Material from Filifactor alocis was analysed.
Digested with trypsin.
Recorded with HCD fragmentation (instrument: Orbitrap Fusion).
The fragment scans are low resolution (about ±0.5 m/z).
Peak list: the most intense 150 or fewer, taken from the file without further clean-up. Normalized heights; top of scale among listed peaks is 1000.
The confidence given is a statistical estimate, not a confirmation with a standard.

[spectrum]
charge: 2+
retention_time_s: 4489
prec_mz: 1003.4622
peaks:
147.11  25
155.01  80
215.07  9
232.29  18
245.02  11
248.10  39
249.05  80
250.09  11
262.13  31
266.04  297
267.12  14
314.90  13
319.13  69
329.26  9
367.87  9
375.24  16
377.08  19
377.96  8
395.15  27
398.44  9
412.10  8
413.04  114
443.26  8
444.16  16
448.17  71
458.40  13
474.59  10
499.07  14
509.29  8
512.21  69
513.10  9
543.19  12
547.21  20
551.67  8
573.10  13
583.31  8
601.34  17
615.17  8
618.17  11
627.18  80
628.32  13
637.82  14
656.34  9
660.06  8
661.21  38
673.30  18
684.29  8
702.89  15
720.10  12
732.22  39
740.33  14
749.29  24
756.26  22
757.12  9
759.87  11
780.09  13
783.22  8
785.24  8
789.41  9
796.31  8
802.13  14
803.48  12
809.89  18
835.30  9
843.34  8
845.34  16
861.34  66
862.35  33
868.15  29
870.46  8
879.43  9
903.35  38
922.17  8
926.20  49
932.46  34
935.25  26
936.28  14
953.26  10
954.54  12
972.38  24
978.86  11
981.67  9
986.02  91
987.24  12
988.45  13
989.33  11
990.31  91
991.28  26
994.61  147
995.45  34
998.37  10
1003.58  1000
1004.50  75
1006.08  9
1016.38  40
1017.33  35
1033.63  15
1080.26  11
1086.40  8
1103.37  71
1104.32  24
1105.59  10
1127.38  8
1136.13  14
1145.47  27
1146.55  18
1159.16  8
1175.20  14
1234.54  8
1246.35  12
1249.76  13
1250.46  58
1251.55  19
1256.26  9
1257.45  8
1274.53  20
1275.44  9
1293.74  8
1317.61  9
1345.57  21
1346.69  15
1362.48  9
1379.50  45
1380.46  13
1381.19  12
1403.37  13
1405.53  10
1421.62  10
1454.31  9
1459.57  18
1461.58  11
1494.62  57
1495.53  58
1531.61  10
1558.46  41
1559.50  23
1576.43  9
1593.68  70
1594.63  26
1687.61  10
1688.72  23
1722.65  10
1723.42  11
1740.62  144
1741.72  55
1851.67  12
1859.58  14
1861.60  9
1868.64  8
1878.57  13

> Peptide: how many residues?
The peptide is 17 residues long.

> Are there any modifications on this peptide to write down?
Modifications to report: none.

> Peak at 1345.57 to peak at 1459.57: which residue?
They sit 114.00 apart, and that matches asparagine (N) (residue mass 114.04).

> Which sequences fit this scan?
HQFVDEFIEEANVEGDK
Chance of being right: 99%
Other possibilities: none in contention

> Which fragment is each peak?
- 147.11: y1
- 245.02: y2-17
- 248.10: b2-18
- 249.05: b2-17
- 262.13: y2
- 266.04: b2
- 319.13: y3
- 395.15: b3-18
- 413.04: b3
- 448.17: y4
- 512.21: b4
- 513.10: b4 iso1
- 547.21: y5
- 627.18: b5
- 628.32: b5 iso1
- 661.21: y6
- 732.22: y7
- 756.26: b6
- 757.12: b6 iso1
- 843.34: y8-18
- 861.34: y8
- 862.35: y8 iso1
- 903.35: b7
- 972.38: y9-18
- 990.31: y9
- 991.28: y9 iso1
- 994.61: parent-18^2+
- 998.37: b8-18
- 1016.38: b8
- 1086.40: y10-17
- 1103.37: y10
- 1104.32: y10 iso1
- 1127.38: b9-18
- 1145.47: b9
- 1146.55: b9 iso1
- 1250.46: y11
- 1251.55: y11 iso1
- 1274.53: b10
- 1275.44: b10 iso1
- 1345.57: b11
- 1346.69: b11 iso1
- 1362.48: y12-17
- 1379.50: y12
- 1380.46: y12 iso1
- 1459.57: b12
- 1494.62: y13
- 1495.53: y13 iso1
- 1593.68: y14
- 1594.63: y14 iso1
- 1687.61: b14
- 1722.65: y15-18
- 1740.62: y15
- 1741.72: y15 iso1

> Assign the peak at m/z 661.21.
m/z 661.21, ion y6, the last 6 residues (NVEGDK), charge 1+.

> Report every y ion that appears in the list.
y1, y2, y3, y4, y5, y6, y7, y8, y9, y10, y11, y12, y13, y14 and y15.